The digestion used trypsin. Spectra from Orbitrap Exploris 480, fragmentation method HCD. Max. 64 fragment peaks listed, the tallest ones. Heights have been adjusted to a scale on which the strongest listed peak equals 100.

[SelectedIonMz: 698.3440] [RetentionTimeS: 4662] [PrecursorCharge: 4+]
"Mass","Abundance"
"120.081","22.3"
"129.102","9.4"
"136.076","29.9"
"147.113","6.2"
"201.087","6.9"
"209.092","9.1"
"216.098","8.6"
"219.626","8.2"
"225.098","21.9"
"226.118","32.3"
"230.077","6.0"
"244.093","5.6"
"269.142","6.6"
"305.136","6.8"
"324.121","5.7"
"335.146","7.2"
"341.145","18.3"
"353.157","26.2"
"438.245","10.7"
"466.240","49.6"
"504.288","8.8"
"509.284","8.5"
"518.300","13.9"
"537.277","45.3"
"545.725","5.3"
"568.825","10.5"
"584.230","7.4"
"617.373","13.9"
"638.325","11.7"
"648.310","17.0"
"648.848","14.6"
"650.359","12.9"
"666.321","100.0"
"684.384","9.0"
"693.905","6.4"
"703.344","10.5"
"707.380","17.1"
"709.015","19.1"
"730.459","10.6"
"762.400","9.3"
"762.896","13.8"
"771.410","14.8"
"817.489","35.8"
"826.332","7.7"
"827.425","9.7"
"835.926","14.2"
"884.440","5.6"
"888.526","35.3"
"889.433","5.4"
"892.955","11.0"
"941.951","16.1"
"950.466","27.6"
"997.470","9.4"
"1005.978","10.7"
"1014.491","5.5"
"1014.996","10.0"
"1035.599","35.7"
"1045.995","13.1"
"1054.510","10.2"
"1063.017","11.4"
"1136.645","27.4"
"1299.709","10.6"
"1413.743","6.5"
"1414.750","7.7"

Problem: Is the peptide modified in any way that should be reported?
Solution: None.

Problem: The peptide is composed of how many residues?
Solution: 24 residues in total.

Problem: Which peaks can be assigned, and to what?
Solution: 147.113 is y1 +K, 504.288 is y4 +RNS, 617.373 is y5 +L, 730.459 is y6 +L, 817.489 is y7 +S, 888.526 is y8 +A, 1035.599 is y9 +F, 518.300 is y9++, 1136.645 is y10 +T, 568.825 is y10++, 1299.709 is y11 +Y, 650.359 is y11++, 1413.743 is y12 +N, 707.380 is y12++, 771.410 is y13++ +Q, 835.926 is y14++ +E, 892.955 is y15++ +N, 950.466 is y16++ +D, 1014.491 is y17++ +Q, 1063.017 is y18++ +P, 709.015 is y18+++, 225.098 is b2 +HS, 353.157 is b3 +Q, 466.240 is b4 +I, 537.277 is b5 +A, 269.142 is b5++, 666.321 is b6 +E, 129.102 is y1-H2O, 762.400 is y13-H2O++, 762.896 is y13-NH3++, 827.425 is y14-NH3++, 884.440 is y15-NH3++, 941.951 is y16-NH3++, 1005.978 is y17-NH3++, 1054.510 is y18-NH3++, 335.146 is b3-H2O, 648.310 is b6-H2O, 438.245 is a4, 509.284 is a5, 638.325 is a6, 201.087 is internal AE, 216.098 is internal SQ, 226.118 is internal PQ, 230.077 is internal DN, 244.093 is internal QD, 341.145 is internal PQD, 584.230 is internal PQDNE, 120.081 is immonium F, 136.076 is immonium Y, 1014.996 is y17++ M+1, 1414.750 is y12 M+1

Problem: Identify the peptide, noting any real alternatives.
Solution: HSQIAEPQDNEQNYTFASLLRNSK, high

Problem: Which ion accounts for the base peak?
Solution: m/z 666.321 = b6; the first 6 residues (HSQIAE), charge 1+.